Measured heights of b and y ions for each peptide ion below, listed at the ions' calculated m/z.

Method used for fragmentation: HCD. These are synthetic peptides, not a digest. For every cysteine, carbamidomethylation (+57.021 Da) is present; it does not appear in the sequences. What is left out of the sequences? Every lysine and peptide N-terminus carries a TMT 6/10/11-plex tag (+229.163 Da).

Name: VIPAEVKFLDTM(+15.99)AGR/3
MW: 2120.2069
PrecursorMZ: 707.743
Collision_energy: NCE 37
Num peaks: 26
175.119 18 y1
232.140 4 y2
303.178 7 y3
329.239 98 b1
442.323 100 b2
539.375 1 b3
551.261 29 y5
598.394 30 b7++
610.413 4 b4
642.353 3 y9++
666.288 3 y6
671.929 22 b8++
691.887 7 y10++
728.471 15 b9++
739.455 19 b5
756.408 2 y11++
779.372 3 y7
785.984 80 b10++
791.927 1 y12++
836.508 12 b11++
840.453 27 y13++
896.995 10 y14++
910.026 2 b12++
926.440 3 y8
974.055 6 b14++
1283.698 1 y9

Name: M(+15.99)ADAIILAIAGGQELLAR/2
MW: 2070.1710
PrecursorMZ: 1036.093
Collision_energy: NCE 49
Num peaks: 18
175.119 100 y1
246.156 21 y2
359.240 14 y3
377.206 10 b1
472.324 41 y4
563.270 24 b3
601.367 7 y5
634.307 28 b4
747.391 34 b5
786.447 7 y7
843.468 10 y8
860.475 17 b6
914.505 14 y9
1098.627 10 y11
1211.711 10 y12
1324.795 7 y13
1437.879 3 y14
1508.916 14 y15

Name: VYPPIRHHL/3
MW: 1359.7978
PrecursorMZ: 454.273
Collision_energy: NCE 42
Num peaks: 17
132.102 5 y1
136.078 37 imm(Y)
269.161 18 y2
329.239 86 b1
386.732 2 y6++
406.220 5 y3
435.259 2 y7++
478.300 36 b6++
492.302 100 b2
546.829 3 b7++
562.321 6 y4
589.355 4 b3
675.405 4 y5
772.458 15 y6
799.492 8 b5
869.510 4 y7
955.593 2 b6

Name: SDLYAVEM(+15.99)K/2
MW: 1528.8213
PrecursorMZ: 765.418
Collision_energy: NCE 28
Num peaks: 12
317.202 14 b1
376.276 29 y1
432.229 100 b2
523.311 14 y2
545.313 29 b3
652.354 29 y3
708.377 43 b4
779.414 29 b5
822.459 14 y5
878.482 43 b6
1007.525 29 b7
1098.607 14 y7

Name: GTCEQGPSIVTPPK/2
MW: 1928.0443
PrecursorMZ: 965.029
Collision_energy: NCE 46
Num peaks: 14
287.192 27 b1
376.276 100 y1
388.239 34 b2
473.328 90 y2
548.270 45 b3
570.381 41 y3
671.429 6 y4
677.313 65 b4
805.371 51 b5
862.393 45 b6
959.445 5 b7
1046.477 22 b8
1159.562 4 b9
1258.630 1 b10

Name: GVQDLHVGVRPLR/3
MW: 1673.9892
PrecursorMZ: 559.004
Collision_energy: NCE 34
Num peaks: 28
175.119 32 y1
287.192 2 b1
288.203 2 y2
320.716 2 y5++
349.227 2 y6++
385.256 8 y3
386.260 7 b2
398.761 5 y7++
440.248 30 b6++
467.291 9 y8++
489.782 6 b7++
514.319 5 b3
518.293 4 b8++
523.833 100 y9++
541.357 4 y4
567.827 2 b9++
581.346 3 y10++
629.346 75 b4
640.425 4 y5
645.375 5 y11++
645.878 9 b10++
694.404 3 b11++
694.910 4 y12++
697.447 7 y6
742.430 29 b5
750.946 16 b12++
796.515 5 y7
879.489 3 b6

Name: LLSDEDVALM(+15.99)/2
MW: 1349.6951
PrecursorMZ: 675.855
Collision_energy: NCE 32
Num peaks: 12
166.053 49 y1
279.137 27 y2
343.254 6 b1
350.174 5 y3
456.338 7 b2
543.370 3 b3
658.397 12 b4
787.440 7 b5
902.467 100 b6
1001.535 39 b7
1072.572 63 b8
1185.656 11 b9

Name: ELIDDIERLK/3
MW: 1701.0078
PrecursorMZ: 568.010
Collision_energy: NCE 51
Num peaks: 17
323.234 9 y3++
359.213 100 b1
376.276 53 y1
387.755 3 y4++
444.297 36 y5++
472.297 82 b2
489.360 37 y2
501.811 4 y6++
585.381 19 b3
645.461 3 y3
672.408 3 y9++
700.408 38 b4
815.435 69 b5
887.588 3 y5
928.519 3 b6
1057.562 3 b7
1117.641 3 y7

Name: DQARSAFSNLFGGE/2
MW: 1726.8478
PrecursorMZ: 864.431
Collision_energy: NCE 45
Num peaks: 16
148.060 72 y1
205.082 50 y2
262.103 15 y3
345.197 100 b1
409.172 7 y4
473.256 60 b2
503.269 10 b7++
544.293 47 b3
546.785 22 b8++
603.807 56 b9++
660.349 11 b10++
700.394 9 b4
787.426 4 b5
1092.564 6 b8
1206.606 14 b9
1255.607 5 y12